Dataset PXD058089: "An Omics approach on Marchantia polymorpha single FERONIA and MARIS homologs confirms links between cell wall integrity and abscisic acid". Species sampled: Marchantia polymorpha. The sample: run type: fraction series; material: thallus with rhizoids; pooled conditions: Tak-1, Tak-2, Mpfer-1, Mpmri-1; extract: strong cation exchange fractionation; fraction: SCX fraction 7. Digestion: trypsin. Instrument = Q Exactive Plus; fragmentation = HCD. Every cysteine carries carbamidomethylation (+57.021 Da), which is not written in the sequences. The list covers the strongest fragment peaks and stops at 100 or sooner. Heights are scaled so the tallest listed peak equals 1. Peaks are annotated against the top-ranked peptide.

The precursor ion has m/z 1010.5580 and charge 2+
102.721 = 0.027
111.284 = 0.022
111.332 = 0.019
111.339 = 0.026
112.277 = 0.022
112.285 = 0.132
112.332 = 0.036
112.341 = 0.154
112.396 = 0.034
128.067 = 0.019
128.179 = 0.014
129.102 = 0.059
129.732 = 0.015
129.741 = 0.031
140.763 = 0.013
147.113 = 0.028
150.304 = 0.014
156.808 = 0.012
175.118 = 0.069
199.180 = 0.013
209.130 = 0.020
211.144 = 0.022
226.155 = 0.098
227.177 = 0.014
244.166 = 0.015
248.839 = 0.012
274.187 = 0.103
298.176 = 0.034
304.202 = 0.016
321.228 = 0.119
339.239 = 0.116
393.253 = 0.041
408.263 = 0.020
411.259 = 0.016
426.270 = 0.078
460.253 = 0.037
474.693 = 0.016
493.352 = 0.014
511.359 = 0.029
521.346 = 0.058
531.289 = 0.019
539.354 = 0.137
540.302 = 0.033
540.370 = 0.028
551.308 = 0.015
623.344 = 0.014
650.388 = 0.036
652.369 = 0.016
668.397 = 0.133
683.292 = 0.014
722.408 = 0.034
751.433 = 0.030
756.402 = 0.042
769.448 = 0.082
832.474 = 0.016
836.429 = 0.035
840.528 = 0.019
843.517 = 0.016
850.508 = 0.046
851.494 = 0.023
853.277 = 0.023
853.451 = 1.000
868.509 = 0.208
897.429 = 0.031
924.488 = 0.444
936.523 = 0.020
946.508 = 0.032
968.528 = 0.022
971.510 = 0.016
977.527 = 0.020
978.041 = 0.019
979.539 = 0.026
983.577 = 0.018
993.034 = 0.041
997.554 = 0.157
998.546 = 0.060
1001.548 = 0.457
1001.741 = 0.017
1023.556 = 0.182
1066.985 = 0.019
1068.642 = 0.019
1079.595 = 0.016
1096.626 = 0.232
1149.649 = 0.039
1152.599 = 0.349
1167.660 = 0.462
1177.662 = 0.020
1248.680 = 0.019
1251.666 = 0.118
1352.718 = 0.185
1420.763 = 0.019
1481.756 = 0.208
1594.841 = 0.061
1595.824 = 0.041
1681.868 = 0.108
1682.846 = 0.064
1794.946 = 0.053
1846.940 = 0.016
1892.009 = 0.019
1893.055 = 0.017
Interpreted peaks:
mz,ion
175.118,y1
274.187,y2
460.253,y4
531.289,y5
756.402,y7
853.451,y8
924.488,y9
1023.556,y10
1152.599,y11
1251.666,y12
1352.718,y13
1481.756,y14
1594.841,y15
1681.868,y16
1794.946,y17
1892.009,y18
946.508,y18²⁺
226.155,b2
339.239,b3
426.270,b4
539.354,b5
668.397,b6
769.448,b7
868.509,b8
997.554,b9
1096.626,b10
1167.660,b11
836.429,y8-NH3
209.130,b2-NH3
321.228,b3-H2O
408.263,b4-H2O
521.346,b5-H2O
650.388,b6-H2O
751.433,b7-H2O
850.508,b8-H2O
851.494,b8-NH3
979.539,b9-H2O
1079.595,b10-NH3
540.302,b10-NH3²⁺
1149.649,b11-H2O
511.359,a5
1001.548,parent-H2O²⁺
211.144,int. PL
298.176,int. PLS
411.259,int. PLSI
Proposed peptide: KPLSIETVEVAPPQAGEVR, 99%
Mods: none; Chemical formula: C89H150N24O29; Calculated monoisotopic mass: 2019.1001 Da; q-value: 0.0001; Neutral mass: 2019.101 Da; Order taken from the database: P13-Q14, G16-E17